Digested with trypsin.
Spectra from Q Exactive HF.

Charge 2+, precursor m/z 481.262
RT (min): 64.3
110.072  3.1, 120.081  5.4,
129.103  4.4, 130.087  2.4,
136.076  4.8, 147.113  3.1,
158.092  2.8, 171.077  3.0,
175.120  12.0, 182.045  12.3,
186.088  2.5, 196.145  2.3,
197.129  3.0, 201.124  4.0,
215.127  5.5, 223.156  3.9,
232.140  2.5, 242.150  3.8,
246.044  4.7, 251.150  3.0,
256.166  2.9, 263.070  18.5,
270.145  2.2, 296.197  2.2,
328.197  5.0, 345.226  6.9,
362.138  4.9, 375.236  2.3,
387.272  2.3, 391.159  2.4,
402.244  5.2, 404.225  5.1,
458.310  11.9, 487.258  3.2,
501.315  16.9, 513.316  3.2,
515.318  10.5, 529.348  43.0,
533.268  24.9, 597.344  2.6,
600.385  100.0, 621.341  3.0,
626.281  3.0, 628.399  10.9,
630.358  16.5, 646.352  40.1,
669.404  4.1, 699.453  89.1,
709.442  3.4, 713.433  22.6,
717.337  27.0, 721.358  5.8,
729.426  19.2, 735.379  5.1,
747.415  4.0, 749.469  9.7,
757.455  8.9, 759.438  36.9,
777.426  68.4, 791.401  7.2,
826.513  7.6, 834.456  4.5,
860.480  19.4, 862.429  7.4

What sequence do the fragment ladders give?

In neutral form, the 2+ precursor at m/z 481.262 has a mass of 960.509 Da.

Take water plus a proton (19.018) as the start and read the y series from the C-terminus:
y1 175.120: +156.102 = R
y2 232.140: +57.020 = G
y3 345.226: +113.086 = L/I
y4 458.310: +113.084 = L/I
y5 529.348: +71.038 = A
y6 600.385: +71.037 = A
y7 699.453: +99.068 = V
Delta (MH+ - last y): 262.06 = a mass that would fit D + M(+15.99), or M + M

Reading the b ions from the N-terminus, with a proton (1.007) as the start:
b2 263.070: +262.063 = a mass that would fit D + M(+15.99), or M + M
b3 362.138: +99.068 = V

That gives [gap 262.063]VAALLGR; these steps do not settle the rest. Mass does not tell L from I, so L stands for either.

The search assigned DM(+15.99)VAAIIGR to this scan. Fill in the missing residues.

262.063: DM(+15.99), 262.062 by calculation
Total: 960.506 Da calculated, 960.509 Da from the precursor.

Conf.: 0.99
Annotated peaks:
y6 600.39
y7 699.45
y5 529.35
b2 263.07
y1 175.12
y4 458.31
y3 345.23
y3-NH3 328.20
b3 362.14
internal VAA 242.15
internal AAI 256.17
y1-NH3 158.09
y2 232.14